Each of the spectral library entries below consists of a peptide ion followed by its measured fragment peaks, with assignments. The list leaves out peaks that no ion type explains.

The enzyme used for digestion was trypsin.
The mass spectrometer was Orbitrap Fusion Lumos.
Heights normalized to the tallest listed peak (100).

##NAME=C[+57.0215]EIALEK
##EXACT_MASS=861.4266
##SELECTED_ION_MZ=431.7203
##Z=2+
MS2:
102.055   12 (immonium E)
129.102   47 (y1-H2O)
130.086   41 (y1-NH3)
133.043   66 (a1)
147.113   59 (y1)
157.133   19 (internal-IA-CO)
185.128   39 (internal-IA)
215.139   12 (internal-EI-CO)
243.134   20 (internal-EI)
258.144   73 (y2-H2O)
262.085   88 (a2)
272.070   13 (b2-H2O)
276.155   61 (y2)
290.080   85 (b2)
298.211   15 (internal-IAL)
314.170   25 (internal-EIA)
385.153   9 (b3-H2O)
389.239   55 (y3)
403.164   36 (b3)
427.254   10 (internal-EIAL)
456.191   15 (b4-H2O)
460.276   100 (y4)
474.201   25 (b4)
573.360   87 (y5)
684.392   21 (y6-H2O)
702.402   32 (y6)
$$$$
Probability: 99%

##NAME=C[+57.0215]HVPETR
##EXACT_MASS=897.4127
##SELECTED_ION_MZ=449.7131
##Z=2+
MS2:
110.071   6 (immonium H)
133.043   3 (a1)
158.092   3 (y1-NH3)
175.118   7 (y1)
209.139   7 (internal-HV-CO)
227.102   2 (internal-PE)
237.134   7 (internal-HV)
259.141   5 (y2-NH3)
270.102   8 (a2)
276.166   39 (y2)
280.086   5 (b2-H2O)
298.096   78 (b2)
328.149   1 (internal-PET)
369.170   2 (a3)
379.154   4 (b3-H2O)
397.164   29 (b3)
405.208   1 (y3)
440.706   3 (p-H2O 2+)
484.249   2 (y4-H2O)
485.235   6 (y4-NH3)
502.261   100 (y4)
584.302   2 (y5-NH3)
601.329   49 (y5)
738.386   10 (y6)
898.419   8 (p)
$$$$
Probability: 99%

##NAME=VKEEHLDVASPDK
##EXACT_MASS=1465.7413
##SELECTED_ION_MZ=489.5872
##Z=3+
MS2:
110.071   11 (immonium H)
129.102   100 (y1-H2O)
130.086   16 (y1-NH3)
147.113   25 (y1)
213.087   15 (internal-PD)
262.140   13 (y2)
341.182   7 (y3-H2O)
359.191   67 (y3)
378.138   10 (internal-EEH-H2O)
396.150   17 (internal-EEH)
446.224   25 (y4)
517.262   25 (y5)
524.244   9 (internal-KEEH)
616.330   23 (y6)
623.313   24 (b5)
731.355   46 (y7)
844.440   26 (y8)
851.423   24 (b7)
981.497   33 (y9)
1110.537   14 (y10)
1221.571   38 (y11-H2O)
1239.584   27 (y11)
1349.656   9 (y12-H2O)
1350.648   9 (y12-NH3)
1367.677   71 (y12)
1466.741   16 (p)
$$$$
Probability: 99%